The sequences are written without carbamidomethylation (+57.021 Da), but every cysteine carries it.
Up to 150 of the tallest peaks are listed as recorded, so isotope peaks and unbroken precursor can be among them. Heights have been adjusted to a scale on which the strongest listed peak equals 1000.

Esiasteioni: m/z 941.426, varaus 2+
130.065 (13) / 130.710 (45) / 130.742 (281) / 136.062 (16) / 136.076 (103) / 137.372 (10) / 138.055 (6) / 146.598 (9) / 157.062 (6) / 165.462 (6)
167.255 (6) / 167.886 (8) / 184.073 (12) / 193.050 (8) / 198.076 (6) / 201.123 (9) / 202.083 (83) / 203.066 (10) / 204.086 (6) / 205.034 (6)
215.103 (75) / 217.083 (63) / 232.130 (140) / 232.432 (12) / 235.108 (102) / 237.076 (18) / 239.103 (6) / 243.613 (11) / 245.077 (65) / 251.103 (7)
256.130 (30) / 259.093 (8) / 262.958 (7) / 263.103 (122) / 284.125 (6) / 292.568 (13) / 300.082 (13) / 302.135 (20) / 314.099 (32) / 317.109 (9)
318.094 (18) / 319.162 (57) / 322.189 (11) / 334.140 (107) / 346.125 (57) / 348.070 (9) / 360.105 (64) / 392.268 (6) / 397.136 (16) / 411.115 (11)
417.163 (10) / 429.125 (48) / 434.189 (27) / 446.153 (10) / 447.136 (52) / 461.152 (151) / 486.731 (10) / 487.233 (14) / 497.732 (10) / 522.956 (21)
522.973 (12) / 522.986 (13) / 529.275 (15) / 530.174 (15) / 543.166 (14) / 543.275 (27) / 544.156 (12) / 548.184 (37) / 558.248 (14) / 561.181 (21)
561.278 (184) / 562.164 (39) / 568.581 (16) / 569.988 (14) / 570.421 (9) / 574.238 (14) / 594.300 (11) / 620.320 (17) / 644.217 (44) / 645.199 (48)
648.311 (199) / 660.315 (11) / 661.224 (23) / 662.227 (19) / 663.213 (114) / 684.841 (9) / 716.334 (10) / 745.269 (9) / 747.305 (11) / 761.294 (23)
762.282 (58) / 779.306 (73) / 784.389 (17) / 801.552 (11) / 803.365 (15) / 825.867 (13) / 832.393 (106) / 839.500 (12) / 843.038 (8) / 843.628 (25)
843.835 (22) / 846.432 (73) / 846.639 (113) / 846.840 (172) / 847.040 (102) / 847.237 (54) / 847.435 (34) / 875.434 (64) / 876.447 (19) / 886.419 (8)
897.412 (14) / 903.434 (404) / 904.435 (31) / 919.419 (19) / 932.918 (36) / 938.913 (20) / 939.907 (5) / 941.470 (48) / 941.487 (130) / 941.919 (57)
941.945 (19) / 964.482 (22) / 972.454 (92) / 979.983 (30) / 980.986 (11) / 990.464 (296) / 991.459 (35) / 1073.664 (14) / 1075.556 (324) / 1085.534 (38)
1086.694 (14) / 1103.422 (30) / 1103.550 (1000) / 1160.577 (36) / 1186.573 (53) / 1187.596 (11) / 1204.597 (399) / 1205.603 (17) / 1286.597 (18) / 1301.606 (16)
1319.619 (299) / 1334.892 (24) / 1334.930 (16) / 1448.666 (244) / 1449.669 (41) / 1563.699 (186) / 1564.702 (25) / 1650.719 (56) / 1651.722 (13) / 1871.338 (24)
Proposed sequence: DFAARSPSASITDEDSNV
Probability correct: 0.99
Bond coverage: 13 of 17; Protein match: Liprin-beta-1 (PPFIBP1, Q86W92); Position in protein: 994-1011; Taxon: Homo sapiens
Fragment matches:
232.130 → y(2)
319.162 → y(3)
434.189 → y(4)
779.306 → y(7)
263.103 → b(2)
334.140 → b(3)
561.278 → b(5)
648.311 → b(6)
832.393 → b(8)
903.434 → b(9)
990.464 → b(10)
1103.550 → b(11)
1204.597 → b(12)
1319.619 → b(13)
660.315 → b(13)^2+
1448.666 → b(14)
1563.699 → b(15)
1650.719 → b(16)
825.867 → b(16)^2+
215.103 → y(2)-17
302.135 → y(3)-17
417.163 → y(4)-17
761.294 → y(7)-18
762.282 → y(7)-17
972.454 → b(10)-18
486.731 → b(10)-18^2+
1085.534 → b(11)-18
1301.606 → b(13)-18
235.108 → a(2)
620.320 → a(6)
875.434 → a(9)
1075.556 → a(11)
932.918 → parent-17^2+
184.073 → internal SN-18
201.123 → internal SI
202.083 → internal SN
203.066 → internal DS
217.083 → internal TD
245.077 → internal DE
256.130 → internal PSA
317.109 → internal DSN
346.125 → internal TDE
360.105 → internal DED
446.153 → internal EDSN
447.136 → internal DEDS
461.152 → internal TDED
904.435 → b(9) iso1
991.459 → b(10) iso1
1205.603 → b(12) iso1
1449.669 → b(14) iso1
1564.702 → b(15) iso1
1651.722 → b(16) iso1

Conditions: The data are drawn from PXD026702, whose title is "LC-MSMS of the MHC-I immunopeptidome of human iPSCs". Sampled organism(s): Homo sapiens. Measurement was carried out with no protease digestion. MS used: Q Exactive HF.